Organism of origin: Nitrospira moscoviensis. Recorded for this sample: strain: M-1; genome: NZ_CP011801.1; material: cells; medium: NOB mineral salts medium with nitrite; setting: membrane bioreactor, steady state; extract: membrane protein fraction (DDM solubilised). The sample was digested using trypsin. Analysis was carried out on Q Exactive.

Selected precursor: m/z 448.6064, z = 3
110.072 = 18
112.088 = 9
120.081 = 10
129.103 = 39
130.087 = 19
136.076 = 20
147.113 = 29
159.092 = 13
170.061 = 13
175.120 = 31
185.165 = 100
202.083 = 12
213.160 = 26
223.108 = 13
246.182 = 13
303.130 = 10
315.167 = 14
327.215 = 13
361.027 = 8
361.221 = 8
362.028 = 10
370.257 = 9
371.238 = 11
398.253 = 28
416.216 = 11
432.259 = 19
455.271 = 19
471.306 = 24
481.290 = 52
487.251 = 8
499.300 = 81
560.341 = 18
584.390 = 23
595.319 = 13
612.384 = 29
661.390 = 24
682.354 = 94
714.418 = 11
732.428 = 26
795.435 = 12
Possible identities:
  RVAATIATSNLVK (near certain)
Modifications: none; Monoisotopic mass: 1342.7932 Da; Precursor mass error: +3.1 ppm; Intensity explained: 51%; From protein: Arginine biosynthesis bifunctional protein ArgJ (argJ, A0A0K2GBD1); Stretches of unproven order: R1-A3, S9-L11
Interpreted peaks:
110.072 = 18 unknown
112.088 = 9 imm. R-NH3
120.081 = 10 unknown
129.103 = 39 y1-H2O
130.087 = 19 y1-NH3
136.076 = 20 unknown
147.113 = 29 y1
159.092 = 13 unknown
170.061 = 13 unknown
175.120 = 31 unknown
185.165 = 100 unknown
202.083 = 12 unknown
213.160 = 26 unknown
223.108 = 13 unknown
246.182 = 13 y2
303.130 = 10 internal TSN
315.167 = 14 internal SNL
327.215 = 13 b3
361.027 = 8 unknown
361.221 = 8 unknown
362.028 = 10 unknown
370.257 = 9 a4
371.238 = 11 unknown
398.253 = 28 b4
416.216 = 11 internal TSNL
432.259 = 19 unknown
455.271 = 19 unknown
471.306 = 24 a5
481.290 = 52 b5-H2O
487.251 = 8 unknown
499.300 = 81 b5
560.341 = 18 y5
584.390 = 23 a6
595.319 = 13 unknown
612.384 = 29 b6
661.390 = 24 y6
682.354 = 94 unknown
714.418 = 11 y7-H2O
732.428 = 26 y7
795.435 = 12 unknown
Further peaks fit a co-eluting peptide: VLSYASVR [z=2] - 175.120 y1 | 213.160 b2 | 361.221 y3 | 432.259 y4 | 595.319 y5 | 682.354 y6 | 795.435 y7